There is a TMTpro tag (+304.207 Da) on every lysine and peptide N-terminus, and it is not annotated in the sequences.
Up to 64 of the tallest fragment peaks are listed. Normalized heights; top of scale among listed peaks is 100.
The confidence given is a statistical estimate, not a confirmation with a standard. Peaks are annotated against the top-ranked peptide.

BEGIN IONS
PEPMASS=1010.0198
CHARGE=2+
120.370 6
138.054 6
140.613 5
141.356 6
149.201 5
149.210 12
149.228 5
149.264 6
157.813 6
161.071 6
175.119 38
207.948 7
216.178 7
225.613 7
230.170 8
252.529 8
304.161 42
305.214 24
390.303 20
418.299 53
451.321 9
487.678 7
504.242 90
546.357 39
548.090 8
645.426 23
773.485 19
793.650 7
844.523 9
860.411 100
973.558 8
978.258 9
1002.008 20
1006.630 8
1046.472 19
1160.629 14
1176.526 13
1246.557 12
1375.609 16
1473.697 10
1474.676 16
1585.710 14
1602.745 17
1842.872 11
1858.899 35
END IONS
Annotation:
- y1 +R, 175.12
- y2 +E, 304.16
- y4 +AE, 504.24
- y8, 860.41
- y10 +AD, 1046.47
- y12 +AE, 1246.56
- y14 +VQ, 1473.70
- b1 +L, 418.30
- b2 +Q, 546.36
- b3 +V, 645.43
- b4 +Q, 773.49
- b5 +A, 844.52
- b6 +E, 973.56
- a1, 390.30
- intact tag, 305.21
Interpretation: LQVQAEADGLADAEER, probability 99%
PTMs: only the fixed ones
Elemental formula: C78[13C]7H140N22[15N]2O32
Theoretical neutral mass: 2018.0241 Da
Precursor mass error: +0.5 ppm
Explained intensity: 63%
Measured neutral mass: 2018.025 Da
Specificity: one end was not made by the enzyme

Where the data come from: The material is from Mus musculus. Recorded for this sample: strain: C57BL/6J; genotype: wild type; mixed in run: ages 6, 15, 24 and 30 months. The protease here was trypsin. MS used: Orbitrap Fusion Lumos.